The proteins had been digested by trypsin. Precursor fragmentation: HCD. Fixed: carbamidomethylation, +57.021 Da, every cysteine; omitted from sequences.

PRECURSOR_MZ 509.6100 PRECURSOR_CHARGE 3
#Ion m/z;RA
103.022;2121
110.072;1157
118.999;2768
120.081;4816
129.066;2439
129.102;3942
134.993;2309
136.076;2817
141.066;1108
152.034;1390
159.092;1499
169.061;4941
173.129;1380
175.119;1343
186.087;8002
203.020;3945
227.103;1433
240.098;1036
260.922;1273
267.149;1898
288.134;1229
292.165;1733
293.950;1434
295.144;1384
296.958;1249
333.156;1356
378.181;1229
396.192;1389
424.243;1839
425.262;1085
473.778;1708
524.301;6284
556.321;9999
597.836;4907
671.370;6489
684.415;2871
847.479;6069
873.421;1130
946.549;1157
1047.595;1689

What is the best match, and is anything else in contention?
GQFFTVYKPNIGR (prob. 0.99)

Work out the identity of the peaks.
556.321 is y5 | 186.087 is b2 | 671.370 is y11++ | 524.301 is y9++ | 847.479 is y7 | 169.061 is b2-NH3 | 597.836 is y10++ | 120.081 is immonium F | 684.415 is y6 | 136.076 is immonium Y | 267.149 is internal FF-CO | 424.243 is y7++ | 292.165 is internal YK | 473.778 is y8++ | 1047.595 is y9 | 396.192 is internal FFT | 295.144 is internal FF | 333.156 is b3 | 175.119 is y1 | 378.181 is internal FFT-H2O | 946.549 is y8

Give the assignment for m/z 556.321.
Peak at m/z 556.321, assigned y5: the last 5 residues (PNIGR), charge 1+.

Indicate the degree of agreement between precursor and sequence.
The mass error is +2.6 ppm, as the calculated m/z is 509.6087.

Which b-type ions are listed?
b2 and b3.

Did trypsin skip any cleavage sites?
Zero.